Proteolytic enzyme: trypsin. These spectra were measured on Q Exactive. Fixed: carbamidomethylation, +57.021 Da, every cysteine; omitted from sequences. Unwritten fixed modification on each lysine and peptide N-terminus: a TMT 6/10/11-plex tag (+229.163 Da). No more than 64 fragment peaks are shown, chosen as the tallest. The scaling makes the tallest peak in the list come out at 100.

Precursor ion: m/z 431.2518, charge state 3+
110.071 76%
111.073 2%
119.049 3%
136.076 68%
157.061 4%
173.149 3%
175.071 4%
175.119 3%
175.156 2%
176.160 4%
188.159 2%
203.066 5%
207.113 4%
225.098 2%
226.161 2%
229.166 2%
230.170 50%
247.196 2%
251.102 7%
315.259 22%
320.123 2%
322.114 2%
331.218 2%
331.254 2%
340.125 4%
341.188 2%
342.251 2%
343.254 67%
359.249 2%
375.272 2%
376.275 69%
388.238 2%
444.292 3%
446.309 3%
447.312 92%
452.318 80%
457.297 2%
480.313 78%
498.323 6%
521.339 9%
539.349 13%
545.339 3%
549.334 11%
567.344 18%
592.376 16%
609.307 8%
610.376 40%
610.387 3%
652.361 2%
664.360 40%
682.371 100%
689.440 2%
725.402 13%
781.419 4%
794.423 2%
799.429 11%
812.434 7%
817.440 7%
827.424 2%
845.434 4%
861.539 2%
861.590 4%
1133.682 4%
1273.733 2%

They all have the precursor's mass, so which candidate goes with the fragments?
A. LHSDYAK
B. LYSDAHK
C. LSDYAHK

A

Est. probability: 99%
Peak identities:
- immonium H, 110.071
- immonium H isotope, 111.073
- immonium Y, 136.076
- SD-CO internal, 175.071
- SD internal, 203.066
- HS internal, 225.098
- whole tag, 230.170
- a1, 315.259
- HSD-H2O internal, 322.114
- HSD internal, 340.125
- b1, 343.254
- y1-NH3, 359.249
- y1, 376.275
- y2, 447.312
- a2, 452.318
- b2, 480.313
- a3, 539.349
- b3-H2O, 549.334
- b3, 567.344
- y3, 610.376
- b4-H2O, 664.360
- b4, 682.371
- y4, 725.402
- y5-H2O, 794.423
- y5, 812.434
- a5, 817.440
- b5-H2O, 827.424
- b5, 845.434